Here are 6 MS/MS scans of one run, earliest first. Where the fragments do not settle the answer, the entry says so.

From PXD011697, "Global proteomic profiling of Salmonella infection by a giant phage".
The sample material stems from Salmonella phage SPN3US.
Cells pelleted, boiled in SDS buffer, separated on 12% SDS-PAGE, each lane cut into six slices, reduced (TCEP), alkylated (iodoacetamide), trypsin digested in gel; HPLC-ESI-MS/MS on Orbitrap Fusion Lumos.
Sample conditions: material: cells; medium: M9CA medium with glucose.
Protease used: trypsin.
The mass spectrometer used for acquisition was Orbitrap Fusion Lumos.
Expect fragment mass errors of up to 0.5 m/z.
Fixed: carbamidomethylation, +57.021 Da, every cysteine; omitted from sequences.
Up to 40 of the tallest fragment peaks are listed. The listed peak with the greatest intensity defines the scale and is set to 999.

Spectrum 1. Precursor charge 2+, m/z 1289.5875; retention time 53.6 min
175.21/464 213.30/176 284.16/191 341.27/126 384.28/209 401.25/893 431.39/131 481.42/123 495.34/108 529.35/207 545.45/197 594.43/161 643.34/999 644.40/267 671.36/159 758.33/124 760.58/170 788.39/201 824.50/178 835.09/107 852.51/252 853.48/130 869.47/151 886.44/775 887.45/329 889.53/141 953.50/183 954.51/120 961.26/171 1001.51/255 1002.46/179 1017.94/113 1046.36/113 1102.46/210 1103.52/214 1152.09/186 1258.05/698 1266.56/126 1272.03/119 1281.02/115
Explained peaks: y1 = 175.21 | b2 = 213.30 | b3 = 284.16 | y3-NH3 = 384.28 | y3 = 401.25 | b4 = 431.39 | y4 = 529.35 | b6 = 545.45 | y5 = 643.34 | y5+i = 644.40 | y6 = 758.33 | a9 = 824.50 | b9 = 852.51 | b9+i = 853.48 | y7-NH3 = 869.47 | y7 = 886.44 | y7+i = 887.45 | b10 = 953.50 | b10+i = 954.51 | y16²⁺ = 961.26 | y8 = 1001.51 | y8+i = 1002.46 | y18²⁺ = 1046.36 | y9 = 1102.46
Top hit: LVAM(ox)GGIGHTSCLYTDQDNQPER
Probability: 99%
Modified residues: oxidation on M4
Theoretical neutral mass: 2577.1588 Da
Backbone bonds with an ion: 16 of 22
Residues the ladder does not order: L1-V2, G8-H9, S11-Y14, P21-E22

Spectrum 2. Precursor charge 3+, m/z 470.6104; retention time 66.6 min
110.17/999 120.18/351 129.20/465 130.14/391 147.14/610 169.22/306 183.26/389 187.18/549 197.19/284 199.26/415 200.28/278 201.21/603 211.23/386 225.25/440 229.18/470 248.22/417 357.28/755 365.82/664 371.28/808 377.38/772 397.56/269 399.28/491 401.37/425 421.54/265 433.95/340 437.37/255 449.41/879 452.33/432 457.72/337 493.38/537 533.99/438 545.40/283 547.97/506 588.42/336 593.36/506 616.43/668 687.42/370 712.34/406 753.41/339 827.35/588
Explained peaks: immonium H = 110.17 | a1 = 120.18 | y1-H2O = 129.20 | y1 = 147.14 | y2 = 248.22 | y7²⁺ = 377.38 | b7²⁺ = 397.56 | y12³⁺ = 421.54 | y8²⁺ = 433.95 | y10²⁺ = 533.99 | y5 = 545.40 | y6 = 616.43 | y7 = 753.41
Top hit: M(ox)PVSLIHALALTK
Probability: 99%
Modified residues: oxidation on M1
Theoretical neutral mass: 1408.8112 Da
Backbone bonds with an ion: 8 of 12
Residues the ladder does not order: P2-V3, S4-L5, L9-L11

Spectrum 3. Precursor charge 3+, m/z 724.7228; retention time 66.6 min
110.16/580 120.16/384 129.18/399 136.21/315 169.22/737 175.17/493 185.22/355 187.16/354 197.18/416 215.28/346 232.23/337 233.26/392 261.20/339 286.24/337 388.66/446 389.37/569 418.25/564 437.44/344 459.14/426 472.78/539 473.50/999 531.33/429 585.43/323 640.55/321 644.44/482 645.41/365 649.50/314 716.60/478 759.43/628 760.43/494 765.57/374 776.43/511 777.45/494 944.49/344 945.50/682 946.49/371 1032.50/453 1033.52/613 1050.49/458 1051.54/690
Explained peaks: immonium H = 110.16 | immonium F = 120.16 | y1 = 175.17 | y2 = 232.23 | a2 = 233.26 | b2 = 261.20 | y4 = 418.25 | b7²⁺ = 437.44 | b8²⁺ = 472.78 | y5 = 531.33 | y6 = 644.44 | y7 = 759.43 | b6 = 776.43 | b8 = 944.49 | y9 = 945.50 | y9+i = 946.49 | y10 = 1032.50
Top hit: LFIHHQPAPVSSVDLLGEGR
Probability: 99%
Modified residues: none
Theoretical neutral mass: 2171.1487 Da
Backbone bonds with an ion: 12 of 19
Residues the ladder does not order: L1-F2, I3-Q6, P9-V10, S12-V13, G17-E18

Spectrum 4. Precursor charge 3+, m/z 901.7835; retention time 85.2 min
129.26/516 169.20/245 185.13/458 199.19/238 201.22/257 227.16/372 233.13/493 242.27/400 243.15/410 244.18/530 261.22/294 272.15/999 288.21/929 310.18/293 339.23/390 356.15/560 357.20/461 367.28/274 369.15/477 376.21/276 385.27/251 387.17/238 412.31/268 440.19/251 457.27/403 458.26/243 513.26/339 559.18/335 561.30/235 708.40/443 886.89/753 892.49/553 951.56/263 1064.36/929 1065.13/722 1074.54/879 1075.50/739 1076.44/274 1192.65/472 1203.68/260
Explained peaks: a2 = 233.13 | b2-H2O = 243.15 | b2 = 261.22 | y2 = 288.21 | y3-H2O = 385.27 | b4-H2O = 387.17 | y14³⁺ or b6-H2O = 559.18 | y15²⁺ = 886.89 | y18²⁺ = 1064.36 | y9 = 1074.54 | y9+i = 1075.50
Top hit: EMGSATPEEPVLFIKPETALCDIR
Probability: 60%

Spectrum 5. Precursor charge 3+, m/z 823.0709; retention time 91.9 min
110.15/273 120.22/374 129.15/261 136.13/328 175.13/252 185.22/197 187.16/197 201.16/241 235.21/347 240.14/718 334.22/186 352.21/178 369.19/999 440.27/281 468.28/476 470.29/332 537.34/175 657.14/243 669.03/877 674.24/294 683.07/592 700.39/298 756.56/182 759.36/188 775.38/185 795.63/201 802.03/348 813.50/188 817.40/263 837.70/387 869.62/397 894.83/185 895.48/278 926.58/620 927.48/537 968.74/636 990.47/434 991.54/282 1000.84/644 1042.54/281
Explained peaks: immonium H = 110.15 | immonium F = 120.22 | y1 = 175.13 | b3²⁺ = 185.22 | y3²⁺ = 187.16 | b2 = 240.14 | b3-NH3 = 352.21 | b3 = 369.19 | a4 = 440.27 | b4 = 468.28 | y4 = 470.29 | b11²⁺ = 683.07 | y18³⁺ = 700.39 | y13²⁺ = 756.56 | y7 = 775.38 | parent-H2O³⁺ = 817.40 | y15²⁺ = 869.62 | y9 = 990.47 | y9+i = 991.54 | y17²⁺ = 1000.84
Top hit: (pyro)-QQEVFDLIRDHISQTGM(ox)PPTR
Probability: 99%
Modified residues: cyclisation to pyroglutamate on the N-terminus and oxidation on M17
Theoretical neutral mass: 2466.1962 Da
Backbone bonds with an ion: 11 of 20
Residues the ladder does not order: Q1-Q2, F5-D6, R9-H11, S13-Q14, T15-M17, P19-T20

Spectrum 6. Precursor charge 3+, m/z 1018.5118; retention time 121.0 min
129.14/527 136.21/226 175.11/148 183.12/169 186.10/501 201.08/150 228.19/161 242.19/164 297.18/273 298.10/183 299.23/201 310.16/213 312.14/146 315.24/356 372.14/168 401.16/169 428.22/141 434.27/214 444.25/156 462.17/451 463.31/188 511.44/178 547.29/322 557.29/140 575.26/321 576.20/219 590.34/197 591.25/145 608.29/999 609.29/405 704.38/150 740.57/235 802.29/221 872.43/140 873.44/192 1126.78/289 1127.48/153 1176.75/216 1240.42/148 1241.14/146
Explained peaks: y1-H2O = 129.14 | immonium Y = 136.21 | b2 = 186.10 | b3-H2O = 297.18 | y2 = 310.16 | b3 = 315.24 | a4 = 434.27 | b4-H2O = 444.25 | b4 = 462.17 | b4+i = 463.31 | a5 = 547.29 | b5-H2O = 557.29 | b5 = 575.26 | y5-H2O = 590.34 | y5 = 608.29 | y5+i = 609.29 | y6-NH3 = 704.38 | y12²⁺ or b19³⁺ = 740.57 | b7 = 802.29 | b8 = 873.44 | y19²⁺ = 1126.78 | y21²⁺ = 1240.42
Top hit: GKEFIQVAEEAEQDFRDLLNIPSNYK
Probability: 90%
Modified residues: none
Theoretical neutral mass: 3052.5142 Da
Backbone bonds with an ion: 8 of 25
Residues the ladder does not order: G1-K2, Q6-V7, E9-I21, P22-N24, Y25-K26